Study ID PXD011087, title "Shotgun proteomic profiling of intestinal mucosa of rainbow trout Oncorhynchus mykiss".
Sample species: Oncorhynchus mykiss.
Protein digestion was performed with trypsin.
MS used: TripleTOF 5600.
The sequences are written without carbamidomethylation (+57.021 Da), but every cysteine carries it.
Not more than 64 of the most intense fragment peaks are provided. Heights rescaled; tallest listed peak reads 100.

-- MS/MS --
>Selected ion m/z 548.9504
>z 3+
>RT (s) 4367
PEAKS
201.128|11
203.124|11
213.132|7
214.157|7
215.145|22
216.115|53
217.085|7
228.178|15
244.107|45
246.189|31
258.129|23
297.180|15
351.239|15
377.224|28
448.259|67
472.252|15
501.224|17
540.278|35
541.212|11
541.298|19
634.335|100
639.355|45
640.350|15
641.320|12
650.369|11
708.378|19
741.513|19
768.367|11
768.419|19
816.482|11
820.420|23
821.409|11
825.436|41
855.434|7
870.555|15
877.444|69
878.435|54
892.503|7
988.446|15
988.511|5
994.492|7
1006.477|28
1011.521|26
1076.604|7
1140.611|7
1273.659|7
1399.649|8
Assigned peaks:
| m/z | ion |
|---|---|
| 377.224 | y3 +MVK |
| 448.259 | y4 +A |
| 634.335 | y5 +W |
| 820.420 | y6 +W |
| 877.444 | y7 +G |
| 1006.477 | y8 +E |
| 1273.659 | y11 +PAV |
| 244.107 | b2 +GW |
| 639.355 | b6 |
| 768.419 | b7 +E |
| 825.436 | b8 +G |
| 1011.521 | b9 +W |
| 1399.649 | b12 +WAM |
| 994.492 | b9-NH3 |
| 216.115 | a2 |
| 501.224 | internal GWWA |
Leading candidate: GWKPAVEGWWAMVK
Probability correct: 0.99
Alternatives: n/a
Elemental formula: C80H113N19O17S
Theoretical neutral mass: 1643.8283 Da
Precursor error: +0.7 ppm
Bonds covered: 9 of 13